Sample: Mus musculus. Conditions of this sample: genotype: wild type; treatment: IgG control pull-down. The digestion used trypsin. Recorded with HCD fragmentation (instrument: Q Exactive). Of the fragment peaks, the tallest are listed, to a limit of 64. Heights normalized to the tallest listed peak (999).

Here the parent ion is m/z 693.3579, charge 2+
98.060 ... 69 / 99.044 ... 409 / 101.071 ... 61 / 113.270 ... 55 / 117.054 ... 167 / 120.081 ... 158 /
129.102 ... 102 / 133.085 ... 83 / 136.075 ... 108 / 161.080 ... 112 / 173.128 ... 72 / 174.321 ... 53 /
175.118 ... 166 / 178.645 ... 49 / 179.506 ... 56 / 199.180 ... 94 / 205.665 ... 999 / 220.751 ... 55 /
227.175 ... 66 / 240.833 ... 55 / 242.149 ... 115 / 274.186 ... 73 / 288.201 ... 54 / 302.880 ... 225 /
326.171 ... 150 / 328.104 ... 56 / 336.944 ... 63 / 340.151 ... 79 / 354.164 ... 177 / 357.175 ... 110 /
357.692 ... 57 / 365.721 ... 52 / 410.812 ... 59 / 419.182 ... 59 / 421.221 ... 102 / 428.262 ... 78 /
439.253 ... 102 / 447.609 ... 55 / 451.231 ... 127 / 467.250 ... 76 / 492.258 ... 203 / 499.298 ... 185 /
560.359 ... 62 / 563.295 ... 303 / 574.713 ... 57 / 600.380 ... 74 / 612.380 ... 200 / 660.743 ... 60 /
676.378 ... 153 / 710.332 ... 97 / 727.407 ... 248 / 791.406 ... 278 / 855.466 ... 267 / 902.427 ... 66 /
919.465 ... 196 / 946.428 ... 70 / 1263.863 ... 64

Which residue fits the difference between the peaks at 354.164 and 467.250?
Peak-to-peak difference 113.086; matches leucine or isoleucine (L/I), residue mass 113.084.

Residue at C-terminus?
Arginine (R)

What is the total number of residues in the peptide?
12 residues.

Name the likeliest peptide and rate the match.
[-17.0265]-QEIIQDLAAM[+15.9949]VR
Confidence: 99%

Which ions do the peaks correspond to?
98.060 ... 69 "?" / 99.044 ... 409 "?" / 101.071 ... 61 "Imm-Q" / 113.270 ... 55 "?" / 117.054 ... 167 "?" / 120.081 ... 158 "?" /
129.102 ... 102 "?" / 133.085 ... 83 "?" / 136.075 ... 108 "?" / 161.080 ... 112 "?" / 173.128 ... 72 "?" / 174.321 ... 53 "?" /
175.118 ... 166 "y1" / 178.645 ... 49 "?" / 179.506 ... 56 "?" / 199.180 ... 94 "?" / 205.665 ... 999 "?" / 220.751 ... 55 "?" /
227.175 ... 66 "?" / 240.833 ... 55 "?" / 242.149 ... 115 "?" / 274.186 ... 73 "y2" / 288.201 ... 54 "?" / 302.880 ... 225 "?" /
326.171 ... 150 "a3" / 328.104 ... 56 "?" / 336.944 ... 63 "?" / 340.151 ... 79 "?" / 354.164 ... 177 "b3" / 357.175 ... 110 "internal-IQD" /
357.692 ... 57 "?" / 365.721 ... 52 "?" / 410.812 ... 59 "?" / 419.182 ... 59 "?" / 421.221 ... 102 "y3" / 428.262 ... 78 "y4-CH4SO" /
439.253 ... 102 "a4" / 447.609 ... 55 "?" / 451.231 ... 127 "y8-H2O++" / 467.250 ... 76 "b4" / 492.258 ... 203 "y4" / 499.298 ... 185 "y5-CH4SO" /
560.359 ... 62 "?" / 563.295 ... 303 "y5" / 574.713 ... 57 "?" / 600.380 ... 74 "?" / 612.380 ... 200 "y6-CH4SO" / 660.743 ... 60 "?" /
676.378 ... 153 "y6" / 710.332 ... 97 "b6" / 727.407 ... 248 "y7-CH4SO" / 791.406 ... 278 "y7" / 855.466 ... 267 "y8-CH4SO" / 902.427 ... 66 "?" /
919.465 ... 196 "y8" / 946.428 ... 70 "?" / 1263.863 ... 64 "?"

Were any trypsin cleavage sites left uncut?
No, none.

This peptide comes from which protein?
Protein argonaute-2 (Ago2, Q8CJG0), residues 637 to 648.

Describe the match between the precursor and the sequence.
Against the calculated m/z of 693.3583, the error is -0.6 ppm.

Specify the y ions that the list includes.
y1, y2, y3, y4, y5, y6, y7 and y8.